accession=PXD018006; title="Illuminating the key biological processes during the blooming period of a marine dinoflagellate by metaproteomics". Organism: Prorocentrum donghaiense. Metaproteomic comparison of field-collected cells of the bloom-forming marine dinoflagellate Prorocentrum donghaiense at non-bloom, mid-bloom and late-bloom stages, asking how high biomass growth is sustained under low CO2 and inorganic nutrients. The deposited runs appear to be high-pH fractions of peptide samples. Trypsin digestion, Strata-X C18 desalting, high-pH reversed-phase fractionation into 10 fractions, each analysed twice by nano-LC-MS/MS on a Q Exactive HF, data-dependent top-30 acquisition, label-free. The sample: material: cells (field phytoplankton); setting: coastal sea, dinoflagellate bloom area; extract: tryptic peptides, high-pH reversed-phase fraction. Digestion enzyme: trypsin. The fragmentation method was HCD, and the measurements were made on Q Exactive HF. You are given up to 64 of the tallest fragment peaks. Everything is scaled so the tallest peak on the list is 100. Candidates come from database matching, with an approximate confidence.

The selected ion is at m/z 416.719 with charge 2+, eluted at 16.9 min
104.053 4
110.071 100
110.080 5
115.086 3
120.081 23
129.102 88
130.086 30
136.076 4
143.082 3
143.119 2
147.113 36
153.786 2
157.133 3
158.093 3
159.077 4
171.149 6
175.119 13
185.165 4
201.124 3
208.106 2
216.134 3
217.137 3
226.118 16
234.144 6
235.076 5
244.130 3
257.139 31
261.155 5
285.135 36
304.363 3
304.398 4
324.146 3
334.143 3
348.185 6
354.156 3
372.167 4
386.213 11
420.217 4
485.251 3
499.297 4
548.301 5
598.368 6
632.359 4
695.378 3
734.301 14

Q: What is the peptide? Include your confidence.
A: HFSLSNK
Chance of being right: 99%

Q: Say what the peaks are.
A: 110.071 [H immonium]; 120.081 [F immonium]; 129.102 [y1-H2O]; 130.086 [y1-NH3]; 147.113 [y1]; 201.124 [int. SL]; 244.130 [y2-NH3]; 257.139 [a2]; 261.155 [y2]; 285.135 [b2]; 348.185 [y3]; 354.156 [b3-H2O]; 372.167 [b3]; 485.251 [b4]; 548.301 [y5]; 695.378 [y6]

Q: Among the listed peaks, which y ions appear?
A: y1, y2, y3, y5 and y6.

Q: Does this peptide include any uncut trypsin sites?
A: Zero missed sites.

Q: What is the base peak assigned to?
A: The peak at m/z 110.071 belongs to H immonium, i.e. the immonium ion of histidine.